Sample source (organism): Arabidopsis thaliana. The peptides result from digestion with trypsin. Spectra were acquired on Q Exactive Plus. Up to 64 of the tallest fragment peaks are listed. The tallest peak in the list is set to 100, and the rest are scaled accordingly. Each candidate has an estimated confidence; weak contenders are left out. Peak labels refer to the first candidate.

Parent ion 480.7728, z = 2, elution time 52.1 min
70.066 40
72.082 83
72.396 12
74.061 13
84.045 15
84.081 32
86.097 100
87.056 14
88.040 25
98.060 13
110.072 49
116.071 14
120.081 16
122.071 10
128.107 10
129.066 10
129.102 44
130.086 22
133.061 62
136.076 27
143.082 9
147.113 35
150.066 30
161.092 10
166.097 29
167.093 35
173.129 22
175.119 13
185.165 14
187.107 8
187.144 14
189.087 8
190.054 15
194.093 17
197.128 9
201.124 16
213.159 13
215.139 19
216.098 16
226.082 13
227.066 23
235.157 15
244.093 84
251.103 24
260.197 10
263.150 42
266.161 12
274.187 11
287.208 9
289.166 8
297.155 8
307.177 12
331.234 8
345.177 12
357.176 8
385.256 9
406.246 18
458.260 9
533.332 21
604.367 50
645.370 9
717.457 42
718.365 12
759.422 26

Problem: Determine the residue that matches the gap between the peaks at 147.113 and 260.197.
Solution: The match is leucine or isoleucine (L/I): gap 113.084, residue mass 113.084.

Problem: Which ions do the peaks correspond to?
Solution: 147.113 [y1+ +K], 260.197 [y2+ +I], 331.234 [y3+ +A], 533.332 [y5+ +TT], 604.367 [y6+ +A], 717.457 [y7+ +L], 244.093 [b2+ +DQ], 357.176 [b3+ +L], 129.102 [y1-H2O+], 130.086 [y1-NH3+], 226.082 [b2-H2O+], 227.066 [b2-NH3+], 88.040 [a1+], 216.098 [a2+], 345.177 [internal-ATTA], 74.061 [Imm-T], 84.045 [Imm-Q-NH3], 84.081 [Imm-K-NH3], 86.097 [Imm-L/I]

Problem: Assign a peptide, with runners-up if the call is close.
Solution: DQLATTAIK (confidence 0.99)

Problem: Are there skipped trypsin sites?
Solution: Count: 0.

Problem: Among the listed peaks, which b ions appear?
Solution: b2 and b3.

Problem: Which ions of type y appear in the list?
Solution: y1, y2, y3, y5, y6 and y7.